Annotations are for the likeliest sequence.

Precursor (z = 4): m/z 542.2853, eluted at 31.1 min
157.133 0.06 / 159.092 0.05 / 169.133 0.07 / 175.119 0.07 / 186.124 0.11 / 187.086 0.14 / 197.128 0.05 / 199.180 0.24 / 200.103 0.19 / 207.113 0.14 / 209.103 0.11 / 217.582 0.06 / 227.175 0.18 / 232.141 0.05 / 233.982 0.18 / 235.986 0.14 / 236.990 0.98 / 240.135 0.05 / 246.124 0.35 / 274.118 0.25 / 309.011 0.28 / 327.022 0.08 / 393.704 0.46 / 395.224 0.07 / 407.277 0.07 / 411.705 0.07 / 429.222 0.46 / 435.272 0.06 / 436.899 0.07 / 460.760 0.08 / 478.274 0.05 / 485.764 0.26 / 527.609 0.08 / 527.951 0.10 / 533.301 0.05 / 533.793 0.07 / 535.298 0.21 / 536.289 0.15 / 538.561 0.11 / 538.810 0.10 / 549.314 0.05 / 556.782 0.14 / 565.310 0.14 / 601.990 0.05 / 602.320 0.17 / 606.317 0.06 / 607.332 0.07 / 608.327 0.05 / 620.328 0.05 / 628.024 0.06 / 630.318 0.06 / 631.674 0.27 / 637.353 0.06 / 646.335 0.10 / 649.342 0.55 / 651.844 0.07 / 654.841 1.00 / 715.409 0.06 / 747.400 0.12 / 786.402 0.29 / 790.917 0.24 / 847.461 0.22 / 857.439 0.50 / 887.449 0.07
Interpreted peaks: {"y1 +R": 175.12, "y8²⁺": 395.22, "y11²⁺ +GHE": 556.78, "y12²⁺ +V": 606.32, "y13²⁺ +P": 654.84, "y13³⁺": 436.90, "y15²⁺ +GK": 747.40, "y16²⁺ +S": 790.92, "y16³⁺": 527.61, "y17²⁺ +L": 847.46, "y17³⁺": 565.31, "y19³⁺ +AQ": 631.67, "b2 +SW": 274.12, "y13-NH3²⁺": 646.34, "a2": 246.12, "immonium W": 159.09}
Sequence: SWAQLSGKPVGHEGGLRGSSR [90%]
Precursor mass error: +1.4 ppm
Intensity explained: 30%
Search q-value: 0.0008
Neutral mass: 2165.112 Da
Stretches of unproven order: S1-W2, A3-Q4, G7-K8, G11-E13, G14-S20

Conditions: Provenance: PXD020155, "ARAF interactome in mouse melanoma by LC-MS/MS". The analysed material came from Mus musculus. Sample conditions: strain: NRAS-mutated mouse melanoma cells; material: cultured melanoma cells; medium: HAM F-12 with 10% fetal bovine serum; extract: anti-ARAF immunoprecipitation, on-bead tryptic digest. The digesting enzyme was trypsin. MS2 spectra: HCD, acquired on Q Exactive HF-X.